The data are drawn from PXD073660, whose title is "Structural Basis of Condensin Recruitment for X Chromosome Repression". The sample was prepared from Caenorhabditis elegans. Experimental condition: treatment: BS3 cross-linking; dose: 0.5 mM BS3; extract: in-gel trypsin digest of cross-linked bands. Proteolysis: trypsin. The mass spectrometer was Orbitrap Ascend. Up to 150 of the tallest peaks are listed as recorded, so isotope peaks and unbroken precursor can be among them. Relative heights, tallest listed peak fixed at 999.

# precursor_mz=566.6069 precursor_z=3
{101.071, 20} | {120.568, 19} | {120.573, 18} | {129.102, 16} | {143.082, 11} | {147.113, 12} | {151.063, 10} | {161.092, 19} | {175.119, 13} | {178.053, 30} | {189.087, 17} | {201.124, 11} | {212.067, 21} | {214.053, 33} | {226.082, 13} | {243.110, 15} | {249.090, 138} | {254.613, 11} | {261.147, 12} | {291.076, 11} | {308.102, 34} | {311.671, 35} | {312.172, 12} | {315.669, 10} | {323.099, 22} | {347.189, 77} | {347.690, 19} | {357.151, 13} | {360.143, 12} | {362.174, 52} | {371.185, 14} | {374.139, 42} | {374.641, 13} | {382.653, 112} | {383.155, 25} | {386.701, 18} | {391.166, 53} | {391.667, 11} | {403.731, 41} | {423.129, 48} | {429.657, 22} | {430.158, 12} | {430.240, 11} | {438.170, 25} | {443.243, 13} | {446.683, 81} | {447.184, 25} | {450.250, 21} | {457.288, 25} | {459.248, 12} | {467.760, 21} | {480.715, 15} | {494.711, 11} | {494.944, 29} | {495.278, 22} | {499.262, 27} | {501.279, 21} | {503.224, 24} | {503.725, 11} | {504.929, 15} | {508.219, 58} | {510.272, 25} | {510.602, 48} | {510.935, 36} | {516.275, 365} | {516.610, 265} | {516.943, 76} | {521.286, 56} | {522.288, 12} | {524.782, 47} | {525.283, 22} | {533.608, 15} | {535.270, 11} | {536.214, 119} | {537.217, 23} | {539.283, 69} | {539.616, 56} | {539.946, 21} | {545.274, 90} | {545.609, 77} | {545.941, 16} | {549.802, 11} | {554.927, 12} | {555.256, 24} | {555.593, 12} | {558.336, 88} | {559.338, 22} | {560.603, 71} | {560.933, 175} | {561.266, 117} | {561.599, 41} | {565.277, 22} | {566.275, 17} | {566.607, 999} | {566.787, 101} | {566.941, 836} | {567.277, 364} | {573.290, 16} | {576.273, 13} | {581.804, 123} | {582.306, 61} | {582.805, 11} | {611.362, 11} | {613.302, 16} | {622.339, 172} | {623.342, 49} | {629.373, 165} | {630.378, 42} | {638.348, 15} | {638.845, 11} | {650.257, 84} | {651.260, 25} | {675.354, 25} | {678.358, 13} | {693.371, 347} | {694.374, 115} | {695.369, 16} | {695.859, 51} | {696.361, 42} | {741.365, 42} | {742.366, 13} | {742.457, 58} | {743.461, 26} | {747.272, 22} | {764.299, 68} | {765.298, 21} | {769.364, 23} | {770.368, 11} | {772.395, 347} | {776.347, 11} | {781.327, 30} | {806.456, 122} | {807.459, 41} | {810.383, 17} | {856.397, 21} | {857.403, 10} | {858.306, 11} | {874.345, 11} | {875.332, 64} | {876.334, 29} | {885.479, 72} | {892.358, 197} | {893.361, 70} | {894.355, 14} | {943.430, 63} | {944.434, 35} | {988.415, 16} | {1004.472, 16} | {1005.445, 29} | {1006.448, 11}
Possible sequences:
1. C[Trioxidation]RDLNNQLATAM[Oxidation]RK [high, 90%]
Mods: trioxidation on C1 and oxidation on M12 | Molecular formula: C65H116N24O25S2 | Explained intensity: 79% | Taxon: Caenorhabditis elegans | Residues whose order the peaks leave open: M12-R13
Fragment ions: 147.11 is y(1) +K, 450.25 is y(3) +M[Oxidation]R, 521.29 is y(4) +A, 261.15 is y(4)^2, 622.34 is y(5) +T, 311.67 is y(5)^2, 693.37 is y(6) +A, 347.19 is y(6)^2, 806.46 is y(7) +L, 403.73 is y(7)^2, 467.76 is y(8)^2 +Q, 524.78 is y(9)^2 +N, 581.80 is y(10)^2 +N, 638.35 is y(11)^2 +L, 695.86 is y(12)^2 +D, 516.28 is y(13)^3 +R, 308.10 is b(2) +C[Trioxidation]R, 423.13 is b(3) +D, 212.07 is b(3)^2, 536.21 is b(4) +L, 650.26 is b(5) +N, 764.30 is b(6) +N, 382.65 is b(6)^2, 892.36 is b(7) +Q, 446.68 is b(7)^2, 1005.45 is b(8) +L, 503.22 is b(8)^2, 776.35 is b(13)^2, 129.10 is y(1)-H2O, 457.29 is y(4)-CH4SO, 558.34 is y(5)-CH4SO, 629.37 is y(6)-CH4SO, 675.35 is y(6)-H2O, 742.46 is y(7)-CH4SO, 459.25 is y(8)-NH3^2, 549.80 is y(10)-CH4SO^2, 573.29 is y(10)-NH3^2, 291.08 is b(2)-NH3, 747.27 is b(6)-NH3, 374.14 is b(6)-NH3^2, 874.35 is b(7)-H2O, 875.33 is b(7)-NH3, 438.17 is b(7)-NH3^2, 988.42 is b(8)-NH3, 494.71 is b(8)-NH3^2, 508.22 is a(4), 545.27 is prec-CH4SO^3, 560.60 is prec-H2O^3, 560.93 is prec-NH3^3, 566.61 is prec^3, 243.11 is internal NQ, 357.15 is internal NNQ, 391.17 is internal ATAM[Oxidation], 499.26 is internal RDLN, 101.07 is Imm-Q, 312.17 is y(5)^2 13C, 347.69 is y(6)^2 13C, 374.64 is b(6)-NH3^2 13C, 383.16 is b(6)^2 13C, 447.18 is b(7)^2 13C, 503.73 is b(8)^2 13C, 516.61 is y(13)^3 13C, 516.94 is y(13)^3 13C2, 522.29 is y(4) 13C, 525.28 is y(9)^2 13C, 537.22 is b(4) 13C, 545.61 is prec-CH4SO^3 13C, 545.94 is prec-CH4SO^3 13C2, 559.34 is y(5)-CH4SO 13C, 561.27 is prec-NH3^3 13C, 561.60 is prec-NH3^3 13C2, 566.94 is prec^3 13C, 567.28 is prec^3 13C2, 582.31 is y(10)^2 13C, 582.81 is y(10)^2 13C2, 623.34 is y(5) 13C, 630.38 is y(6)-CH4SO 13C, 638.85 is y(11)^2 13C, 651.26 is b(5) 13C, 694.37 is y(6) 13C, 696.36 is y(12)^2 13C, 743.46 is y(7)-CH4SO 13C, 765.30 is b(6) 13C, 807.46 is y(7) 13C, 876.33 is b(7)-NH3 13C, 893.36 is b(7) 13C, 1006.45 is b(8) 13C